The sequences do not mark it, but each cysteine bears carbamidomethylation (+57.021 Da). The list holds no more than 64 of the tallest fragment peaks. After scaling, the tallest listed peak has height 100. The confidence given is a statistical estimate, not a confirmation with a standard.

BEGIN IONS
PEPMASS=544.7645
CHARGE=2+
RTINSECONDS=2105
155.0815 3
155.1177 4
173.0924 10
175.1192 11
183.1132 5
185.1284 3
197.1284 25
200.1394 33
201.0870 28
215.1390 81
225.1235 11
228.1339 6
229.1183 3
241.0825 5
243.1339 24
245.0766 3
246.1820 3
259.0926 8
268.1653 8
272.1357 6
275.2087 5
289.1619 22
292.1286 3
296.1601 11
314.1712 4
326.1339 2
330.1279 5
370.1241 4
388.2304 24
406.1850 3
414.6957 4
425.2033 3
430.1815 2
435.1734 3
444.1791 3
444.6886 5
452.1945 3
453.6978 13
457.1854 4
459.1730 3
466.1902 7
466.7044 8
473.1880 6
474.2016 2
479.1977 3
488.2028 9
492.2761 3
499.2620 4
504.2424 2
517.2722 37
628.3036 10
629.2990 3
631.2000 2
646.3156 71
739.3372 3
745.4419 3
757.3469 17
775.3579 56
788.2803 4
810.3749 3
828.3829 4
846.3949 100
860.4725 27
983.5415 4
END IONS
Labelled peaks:
175.1192  y1
289.1619  y2
388.2304  y3
517.2722  y4
646.3156  y5
775.3579  y6
846.3949  y7
243.1339  b2
314.1712  b3
272.1357  y2-NH3
499.2620  y4-H2O
628.3036  y5-H2O
757.3469  y6-H2O
828.3829  y7-H2O
414.6957  y7-H2O++
225.1235  b2-H2O
296.1601  b3-H2O
425.2033  b4-H2O
215.1390  a2
173.0924  internal AE-CO
185.1284  internal LA
201.0870  internal AE
229.1183  internal EV
241.0825  internal EE-H2O
259.0926  internal EE
330.1279  internal AEE
459.1730  internal AEEE
Proposed peptides:
* ELAEEEVNR - confident, 99%
Theoretical neutral mass: 1087.5146 Da
Explained intensity: 71%
Bond coverage: 7 of 8
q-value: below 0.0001
Species: Aquifex aeolicus
Measured neutral mass: 1087.514 Da
Residues the ladder does not order: E1-L2

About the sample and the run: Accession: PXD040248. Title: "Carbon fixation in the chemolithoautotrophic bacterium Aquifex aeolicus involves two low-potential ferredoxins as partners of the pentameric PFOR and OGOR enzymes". Sample: Aquifex aeolicus. Sample details: strain: VF5; material: cells; medium: SME mineral medium with thiosulfate under H2/CO2; time: late exponential phase; extract: total protein extract (5% SDS), S-Trap digestion. Cleaved with trypsin. Fragmentation: HCD; instrument: Q Exactive.